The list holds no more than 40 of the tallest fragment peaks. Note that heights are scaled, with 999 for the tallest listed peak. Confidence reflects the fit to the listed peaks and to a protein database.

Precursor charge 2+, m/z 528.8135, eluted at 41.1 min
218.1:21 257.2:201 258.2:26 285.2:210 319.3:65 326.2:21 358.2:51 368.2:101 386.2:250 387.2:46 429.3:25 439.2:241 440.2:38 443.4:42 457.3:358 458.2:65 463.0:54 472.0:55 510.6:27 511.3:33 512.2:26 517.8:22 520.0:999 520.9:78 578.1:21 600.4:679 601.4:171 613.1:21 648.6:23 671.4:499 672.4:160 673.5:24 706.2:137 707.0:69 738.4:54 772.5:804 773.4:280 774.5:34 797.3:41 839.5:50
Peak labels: 218.1 = y2 +AK, 319.3 = y3 +T, 600.4 = y6 +PAL, 671.4 = y7 +A, 772.5 = y8 +T, 443.4 = y9(2+) +L, 285.2 = b4, 386.2 = b5 +T, 457.3 = b6 +A, 738.4 = b9 +PAL, 839.5 = b10 +T, 368.2 = b5-H2O, 439.2 = b6-H2O, 257.2 = a4, 358.2 = a5, 520.0 = p-H2O(2+), 387.2 = b5+i, 440.2 = b6-H2O+i, 458.2 = b6+i, 601.4 = y6+i, 672.4 = y7+i, 773.4 = y8+i
Peptide: GGGLTAPALTAK, 0.99
Modifications: none | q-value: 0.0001 | Neutral mass: 1055.612 Da

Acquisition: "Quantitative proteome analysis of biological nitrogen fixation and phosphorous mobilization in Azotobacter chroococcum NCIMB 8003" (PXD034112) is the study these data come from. The sample: organism: Azotobacter chroococcum; strain: NCIMB 8003; material: cells. The protease used was trypsin. Mass spectrometer: Orbitrap Fusion. Fragmentation method: CID. Expect fragment mass errors of up to 0.5 m/z.